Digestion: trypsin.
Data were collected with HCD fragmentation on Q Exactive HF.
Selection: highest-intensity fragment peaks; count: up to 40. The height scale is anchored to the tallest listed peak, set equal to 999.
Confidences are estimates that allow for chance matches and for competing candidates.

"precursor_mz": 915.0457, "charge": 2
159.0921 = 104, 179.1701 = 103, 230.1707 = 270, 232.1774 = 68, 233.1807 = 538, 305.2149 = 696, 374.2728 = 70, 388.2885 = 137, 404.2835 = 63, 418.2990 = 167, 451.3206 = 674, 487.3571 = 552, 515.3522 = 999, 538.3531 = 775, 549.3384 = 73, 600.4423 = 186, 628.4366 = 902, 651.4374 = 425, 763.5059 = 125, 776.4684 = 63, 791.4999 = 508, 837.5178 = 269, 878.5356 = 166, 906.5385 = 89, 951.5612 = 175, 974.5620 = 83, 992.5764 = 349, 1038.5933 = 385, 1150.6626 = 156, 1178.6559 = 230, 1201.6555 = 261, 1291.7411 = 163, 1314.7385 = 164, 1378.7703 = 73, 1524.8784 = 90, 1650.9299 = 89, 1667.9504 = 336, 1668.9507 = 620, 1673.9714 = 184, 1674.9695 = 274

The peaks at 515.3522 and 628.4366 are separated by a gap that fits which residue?
Peak-to-peak difference 113.0844; matches leucine or isoleucine (L/I), residue mass 113.0841.

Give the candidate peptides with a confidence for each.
{"[+304.2071]-PILYSNWLSK[+304.2071]": 0.99}

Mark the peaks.
  451.3206 y1
  538.3531 y2
  651.4374 y3
  837.5178 y4
  951.5612 y5
  1038.5933 y6
  1201.6555 y7
  1314.7385 y8
  515.3522 b2
  628.4366 b3
  791.4999 b4
  878.5356 b5
  992.5764 b6
  1178.6559 b7
  1291.7411 b8
  1378.7703 b9
  974.5620 b6-H2O
  374.2728 a1
  487.3571 a2
  600.4423 a3
  763.5059 a4
  1150.6626 a7
  906.5385 precursor-NH3++
  159.0921 imm. W
  305.2149 whole tag

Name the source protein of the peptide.
Cytoplasmic dynein 1 heavy chain 1 (DYNC1H1, Q14204), residues 2870 to 2879.

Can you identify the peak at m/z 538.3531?
What appears at m/z 538.3531 is y2, namely the last 2 residues (SK), charge 1+.

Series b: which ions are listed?
b2, b3, b4, b5, b6, b7, b8 and b9.

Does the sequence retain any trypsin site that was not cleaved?
No site was missed.